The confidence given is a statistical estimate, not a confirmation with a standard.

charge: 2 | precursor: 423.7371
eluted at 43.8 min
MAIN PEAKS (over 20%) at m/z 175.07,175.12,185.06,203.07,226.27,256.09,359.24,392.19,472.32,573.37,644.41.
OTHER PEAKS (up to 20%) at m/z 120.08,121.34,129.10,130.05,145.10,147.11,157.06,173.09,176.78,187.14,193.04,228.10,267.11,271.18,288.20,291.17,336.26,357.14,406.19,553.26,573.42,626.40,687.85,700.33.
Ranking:
1. DSATLAIR (0.99)
Modified residues: none
Monoisotopic mass: 845.4607 Da
Mass error: -1.2 ppm
Intensity explained: 64%
Bond coverage: 6 of 7
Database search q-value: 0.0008
Precursor neutral mass: 845.460 Da
Order taken from the database: D1-S2
Explained peaks: 145.10 -> int. AT-CO; 173.09 -> int. AT; 175.07 -> a2; 175.12 -> y1; 185.06 -> b2-H2O; 203.07 -> b2; 256.09 -> b3-H2O; 271.18 -> y2-NH3; 288.20 -> y2; 357.14 -> b4-H2O; 359.24 -> y3; 472.32 -> y4; 573.37 -> y5; 626.40 -> y6-H2O; 644.41 -> y6

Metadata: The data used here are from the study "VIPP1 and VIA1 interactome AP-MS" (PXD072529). Species listed for the study: Synechocystis sp. PCC 6803 and Chlamydomonas reinhardtii. Sample details: extract: co-immunoprecipitation eluate, in-gel trypsin digest. Digestion was done with trypsin. Precursors were fragmented using HCD.